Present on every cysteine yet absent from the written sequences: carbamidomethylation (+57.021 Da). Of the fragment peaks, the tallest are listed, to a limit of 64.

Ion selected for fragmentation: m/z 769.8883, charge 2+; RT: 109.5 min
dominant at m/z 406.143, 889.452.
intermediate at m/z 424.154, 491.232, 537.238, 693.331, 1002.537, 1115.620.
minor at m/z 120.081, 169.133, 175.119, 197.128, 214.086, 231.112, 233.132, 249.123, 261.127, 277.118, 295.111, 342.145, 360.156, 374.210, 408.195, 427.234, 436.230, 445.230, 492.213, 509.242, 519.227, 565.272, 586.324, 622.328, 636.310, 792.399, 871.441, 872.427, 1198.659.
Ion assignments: 175.119 is y1, 436.230 is y3, 565.272 is y4, 636.310 is y5, 693.331 is y6, 792.399 is y7, 889.452 is y8, 445.230 is y8 2+, 1002.537 is y9, 1115.620 is y10, 277.118 is b2, 424.154 is b3, 537.238 is b4, 871.441 is y8-H2O, 872.427 is y8-NH3, 1198.659 is y11-CH4SO, 360.156 is b3-CH4SO, 406.143 is b3-H2O, 519.227 is b4-H2O, 586.324 is b5-CH4SO, 249.123 is a2, 509.242 is a4, 169.133 is PV-CO internal, 197.128 is PV internal, 233.132 is M(ox)I-CO internal, 261.127 is M(ox)I internal, 295.111 is FM(ox) internal, 374.210 is M(ox)IL internal, 408.195 is FM(ox)I internal, 120.081 is immonium F
First choice: EFM(ox)ILPVGAENFR, probability 99%
Elemental formula: C70H107N17O20S
Precursor mass error: +1.4 ppm
Intensity explained: 95%
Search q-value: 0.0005
Source protein: Alpha-enolase (ENO1, Q9XSJ4)
Position in protein: 167-179
Termini: one end was not made by the enzyme
Order not shown by the fragments: E1-F2, N11-F12

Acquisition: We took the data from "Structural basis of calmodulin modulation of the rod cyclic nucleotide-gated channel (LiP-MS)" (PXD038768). The sample originates from Bos taurus. Sample conditions: material: rod outer segment membranes. The proteins were cleaved with trypsin. For these measurements the instrument was Orbitrap Exploris 480 and fragmentation was done by HCD.